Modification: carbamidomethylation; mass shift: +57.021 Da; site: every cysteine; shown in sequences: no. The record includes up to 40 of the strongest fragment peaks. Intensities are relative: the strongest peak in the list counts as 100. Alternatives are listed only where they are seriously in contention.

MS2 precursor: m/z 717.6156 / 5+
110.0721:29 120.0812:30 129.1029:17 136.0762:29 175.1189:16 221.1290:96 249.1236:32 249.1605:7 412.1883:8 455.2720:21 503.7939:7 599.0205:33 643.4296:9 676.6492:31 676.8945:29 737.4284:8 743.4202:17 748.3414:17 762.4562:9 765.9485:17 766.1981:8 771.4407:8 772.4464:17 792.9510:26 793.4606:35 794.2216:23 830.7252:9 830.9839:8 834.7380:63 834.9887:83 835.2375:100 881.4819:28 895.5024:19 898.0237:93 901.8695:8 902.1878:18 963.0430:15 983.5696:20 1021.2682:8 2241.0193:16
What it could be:
- TFYLIKDIRFLLHEPIVNKFREYKVFVR (90%)
Modifications: none
Chemical formula: C174H267N43O39
Calculated monoisotopic mass: 3583.0231 Da
Matched intensity: 45%
Measured neutral mass: 3583.042 Da
Order taken from the database: T1-F2, L4-D7, I8-L12, P15-I16, N18-V27
Fragment matches: y1 (175.1189); y11++ (743.4202); y12++ (792.9510); y14++ (898.0237); y14+++ (599.0205); y21+++ (901.8695); b2 (249.1236); b3 (412.1883); b7 (881.4819); b12++ (762.4562); b13++ (830.9839); b14++ (895.5024); a2 (221.1290); imm. H (110.0721); imm. F (120.0812); imm. Y (136.0762)

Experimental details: The specimen is from Homo sapiens. Digestion: trypsin. The spectra were recorded with HCD fragmentation.